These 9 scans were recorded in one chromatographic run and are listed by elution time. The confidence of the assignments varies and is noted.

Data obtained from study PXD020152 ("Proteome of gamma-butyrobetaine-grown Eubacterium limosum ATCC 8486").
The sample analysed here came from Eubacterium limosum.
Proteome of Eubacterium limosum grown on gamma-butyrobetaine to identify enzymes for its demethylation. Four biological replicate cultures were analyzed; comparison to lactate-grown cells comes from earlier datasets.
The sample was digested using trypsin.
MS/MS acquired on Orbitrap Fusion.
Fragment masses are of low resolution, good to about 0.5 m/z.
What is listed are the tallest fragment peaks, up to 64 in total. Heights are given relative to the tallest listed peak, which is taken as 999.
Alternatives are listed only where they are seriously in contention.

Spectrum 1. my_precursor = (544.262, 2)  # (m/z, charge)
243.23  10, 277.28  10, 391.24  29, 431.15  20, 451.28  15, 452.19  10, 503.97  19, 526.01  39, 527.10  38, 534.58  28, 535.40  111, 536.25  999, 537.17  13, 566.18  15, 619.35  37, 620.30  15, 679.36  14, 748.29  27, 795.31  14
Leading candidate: EPLEDIDEK (prob. 0.99)
Modifications: none
Elemental formula: C46H74N10O20
Calculated mass: 1086.5081 Da
Bonds covered: 4 of 8
Peak annotations: 391.24 y(3)+, 431.15 y(7)++, 535.40 precursor-H2O++, 536.25 precursor-NH3++, 619.35 y(5)+, 620.30 y(5)+ isotope, 748.29 y(6)+

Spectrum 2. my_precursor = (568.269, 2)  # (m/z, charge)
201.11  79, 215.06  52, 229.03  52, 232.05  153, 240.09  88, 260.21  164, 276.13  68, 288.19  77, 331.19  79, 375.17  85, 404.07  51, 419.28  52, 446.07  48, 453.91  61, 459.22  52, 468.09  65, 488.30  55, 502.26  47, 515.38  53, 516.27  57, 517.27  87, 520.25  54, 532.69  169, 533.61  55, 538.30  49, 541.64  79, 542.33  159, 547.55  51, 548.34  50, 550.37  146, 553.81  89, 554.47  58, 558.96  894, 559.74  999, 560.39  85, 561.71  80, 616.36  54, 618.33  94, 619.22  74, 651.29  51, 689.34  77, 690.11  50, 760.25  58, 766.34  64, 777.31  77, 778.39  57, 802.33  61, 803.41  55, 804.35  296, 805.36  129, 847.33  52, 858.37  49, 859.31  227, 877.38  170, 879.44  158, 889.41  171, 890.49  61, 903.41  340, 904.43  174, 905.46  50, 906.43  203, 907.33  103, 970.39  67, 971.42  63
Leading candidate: AC(cam)VDAGWVEK as its M+1 isotope (prob. 0.90)
Modifications: carbamidomethylation on C2
Elemental formula: C49H75N13O16S
Calculated mass: 1133.5175 Da
Bonds covered: 7 of 9
Peak annotations: 232.05 b(2)+, 276.13 y(2)+, 331.19 b(3)+, 375.17 y(3)+, 446.07 b(4)+, 517.27 b(5)+, 532.69 y(9)++, 558.96 precursor-H2O++, 559.74 precursor-NH3++, 618.33 y(5)+, 689.34 y(6)+, 760.25 b(7)+, 804.35 y(7)+, 805.36 y(7)+ isotope, 859.31 b(8)+, 903.41 y(8)+, 904.43 y(8)+ isotope, 970.39 b(9)-H2O+

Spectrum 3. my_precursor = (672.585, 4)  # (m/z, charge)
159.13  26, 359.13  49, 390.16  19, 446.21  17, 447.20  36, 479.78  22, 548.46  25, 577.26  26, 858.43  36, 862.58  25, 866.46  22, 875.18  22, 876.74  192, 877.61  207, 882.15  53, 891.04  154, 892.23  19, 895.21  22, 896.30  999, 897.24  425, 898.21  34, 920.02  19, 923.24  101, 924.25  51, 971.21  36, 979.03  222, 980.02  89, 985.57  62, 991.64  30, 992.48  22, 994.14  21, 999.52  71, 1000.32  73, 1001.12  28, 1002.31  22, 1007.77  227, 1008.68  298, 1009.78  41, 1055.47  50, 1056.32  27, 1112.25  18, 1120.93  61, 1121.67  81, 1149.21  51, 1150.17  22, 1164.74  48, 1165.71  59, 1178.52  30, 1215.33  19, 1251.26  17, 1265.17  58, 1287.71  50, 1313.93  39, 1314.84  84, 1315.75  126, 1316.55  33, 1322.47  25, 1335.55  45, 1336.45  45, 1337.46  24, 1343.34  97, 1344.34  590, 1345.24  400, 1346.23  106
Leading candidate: unknown

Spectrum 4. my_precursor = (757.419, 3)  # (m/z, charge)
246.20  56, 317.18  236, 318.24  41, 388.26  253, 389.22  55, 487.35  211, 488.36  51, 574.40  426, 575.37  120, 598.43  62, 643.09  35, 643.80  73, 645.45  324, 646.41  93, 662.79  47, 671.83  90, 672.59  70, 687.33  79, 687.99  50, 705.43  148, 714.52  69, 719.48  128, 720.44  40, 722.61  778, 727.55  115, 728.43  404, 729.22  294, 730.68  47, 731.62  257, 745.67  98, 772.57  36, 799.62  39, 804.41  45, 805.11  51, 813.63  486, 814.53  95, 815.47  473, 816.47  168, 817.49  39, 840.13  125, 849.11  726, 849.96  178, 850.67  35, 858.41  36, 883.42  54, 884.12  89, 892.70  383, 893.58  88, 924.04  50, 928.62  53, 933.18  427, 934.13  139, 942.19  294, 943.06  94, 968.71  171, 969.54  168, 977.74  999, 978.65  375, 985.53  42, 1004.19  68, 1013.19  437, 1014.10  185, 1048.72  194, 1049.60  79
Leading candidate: not identified

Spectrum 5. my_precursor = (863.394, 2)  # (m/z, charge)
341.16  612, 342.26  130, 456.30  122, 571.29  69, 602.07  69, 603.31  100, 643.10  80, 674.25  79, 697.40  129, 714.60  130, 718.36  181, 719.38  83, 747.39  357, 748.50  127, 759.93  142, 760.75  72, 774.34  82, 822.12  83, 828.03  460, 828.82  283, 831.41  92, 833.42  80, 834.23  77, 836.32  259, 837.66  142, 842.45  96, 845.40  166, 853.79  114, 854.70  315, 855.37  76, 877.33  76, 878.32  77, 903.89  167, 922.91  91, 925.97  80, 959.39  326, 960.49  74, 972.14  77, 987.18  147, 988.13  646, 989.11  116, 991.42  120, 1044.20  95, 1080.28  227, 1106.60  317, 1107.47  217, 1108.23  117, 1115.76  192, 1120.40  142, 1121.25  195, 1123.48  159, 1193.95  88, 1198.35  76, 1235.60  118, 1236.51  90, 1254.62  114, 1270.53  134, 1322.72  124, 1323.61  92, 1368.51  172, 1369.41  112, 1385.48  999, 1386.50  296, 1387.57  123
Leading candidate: MSANSEFQLDFDPPK (prob. 0.75) / M(ox)AANSEFQLDFDPPK (prob. 0.25)
Peak annotations (first sequence): 341.16 y(3)+, 456.30 y(4)+, 602.07 b(6)-H2O+, 603.31 y(5)+, 718.36 y(6)+, 719.38 y(6)+ isotope, 831.41 y(7)+, 854.70 precursor-H2O++, 877.33 b(8)-H2O+, 878.32 b(8)-NH3+, 959.39 y(8)+, 960.49 y(8)+ isotope, 991.42 b(9)-NH3+, 1106.60 y(9)+, 1107.47 y(9)+ isotope, 1123.48 b(10)+, 1235.60 y(10)+, 1236.51 y(10)+ isotope, 1270.53 b(11)+, 1322.72 y(11)+, 1323.61 y(11)+ isotope, 1368.51 b(12)-NH3+, 1369.41 b(12)-NH3+ isotope, 1385.48 b(12)+, 1386.50 b(12)+ isotope

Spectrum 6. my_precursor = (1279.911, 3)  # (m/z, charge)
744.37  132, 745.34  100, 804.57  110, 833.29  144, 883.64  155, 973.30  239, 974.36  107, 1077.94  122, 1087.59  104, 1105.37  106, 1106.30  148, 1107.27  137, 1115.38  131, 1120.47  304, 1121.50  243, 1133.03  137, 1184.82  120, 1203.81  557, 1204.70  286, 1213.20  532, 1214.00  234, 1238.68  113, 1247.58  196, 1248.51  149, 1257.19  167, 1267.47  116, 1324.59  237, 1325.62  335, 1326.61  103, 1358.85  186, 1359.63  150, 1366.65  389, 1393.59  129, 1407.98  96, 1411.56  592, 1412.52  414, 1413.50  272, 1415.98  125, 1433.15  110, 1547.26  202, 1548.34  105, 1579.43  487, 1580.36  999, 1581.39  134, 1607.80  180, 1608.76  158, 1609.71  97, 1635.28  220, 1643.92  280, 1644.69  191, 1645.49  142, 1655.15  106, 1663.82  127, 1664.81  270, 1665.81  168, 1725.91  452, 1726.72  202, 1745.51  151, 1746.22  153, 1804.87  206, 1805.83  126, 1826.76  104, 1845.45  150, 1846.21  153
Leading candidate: unassigned

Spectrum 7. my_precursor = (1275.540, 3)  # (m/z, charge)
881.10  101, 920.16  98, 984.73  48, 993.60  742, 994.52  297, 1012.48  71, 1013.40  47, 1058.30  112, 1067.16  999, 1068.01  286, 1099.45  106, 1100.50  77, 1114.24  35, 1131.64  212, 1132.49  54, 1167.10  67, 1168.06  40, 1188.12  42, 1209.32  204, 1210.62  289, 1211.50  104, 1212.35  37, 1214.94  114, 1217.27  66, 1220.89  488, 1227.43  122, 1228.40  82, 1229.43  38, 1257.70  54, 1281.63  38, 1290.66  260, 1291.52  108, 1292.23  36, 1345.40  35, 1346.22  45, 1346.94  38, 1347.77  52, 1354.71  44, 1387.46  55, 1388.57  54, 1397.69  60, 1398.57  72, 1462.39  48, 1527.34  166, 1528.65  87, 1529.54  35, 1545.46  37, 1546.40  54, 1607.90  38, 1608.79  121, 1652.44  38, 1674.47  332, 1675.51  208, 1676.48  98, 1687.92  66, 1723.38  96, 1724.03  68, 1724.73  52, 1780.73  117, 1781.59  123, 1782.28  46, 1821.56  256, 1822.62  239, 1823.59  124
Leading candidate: unassigned

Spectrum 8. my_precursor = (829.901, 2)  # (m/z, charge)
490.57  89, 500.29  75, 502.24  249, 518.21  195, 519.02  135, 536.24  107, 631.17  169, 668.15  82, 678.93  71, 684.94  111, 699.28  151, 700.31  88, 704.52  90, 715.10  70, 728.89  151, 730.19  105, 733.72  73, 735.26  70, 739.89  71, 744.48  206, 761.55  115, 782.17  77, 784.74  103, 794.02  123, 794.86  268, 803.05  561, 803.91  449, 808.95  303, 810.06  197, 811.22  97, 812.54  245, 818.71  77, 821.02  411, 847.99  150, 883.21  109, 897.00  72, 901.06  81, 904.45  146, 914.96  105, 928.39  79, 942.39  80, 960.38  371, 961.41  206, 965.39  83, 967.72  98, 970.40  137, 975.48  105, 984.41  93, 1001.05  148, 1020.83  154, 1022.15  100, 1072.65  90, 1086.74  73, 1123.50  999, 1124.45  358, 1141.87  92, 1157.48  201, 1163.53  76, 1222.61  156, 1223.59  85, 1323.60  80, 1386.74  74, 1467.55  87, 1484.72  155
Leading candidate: no peptide assigned

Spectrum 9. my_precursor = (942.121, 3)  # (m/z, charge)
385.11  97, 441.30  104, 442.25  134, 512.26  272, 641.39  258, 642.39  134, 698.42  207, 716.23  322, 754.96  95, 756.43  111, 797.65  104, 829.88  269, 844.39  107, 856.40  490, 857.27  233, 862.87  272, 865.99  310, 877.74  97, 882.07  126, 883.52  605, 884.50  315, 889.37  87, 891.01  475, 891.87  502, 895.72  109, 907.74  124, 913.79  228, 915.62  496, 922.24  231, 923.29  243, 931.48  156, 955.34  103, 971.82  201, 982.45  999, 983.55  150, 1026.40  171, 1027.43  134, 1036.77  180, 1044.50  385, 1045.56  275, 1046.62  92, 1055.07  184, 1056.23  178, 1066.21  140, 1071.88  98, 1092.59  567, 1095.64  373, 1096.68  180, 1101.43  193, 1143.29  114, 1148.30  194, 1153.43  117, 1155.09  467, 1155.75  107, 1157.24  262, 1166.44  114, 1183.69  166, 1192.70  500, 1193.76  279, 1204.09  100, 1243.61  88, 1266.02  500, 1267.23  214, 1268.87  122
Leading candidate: no confident match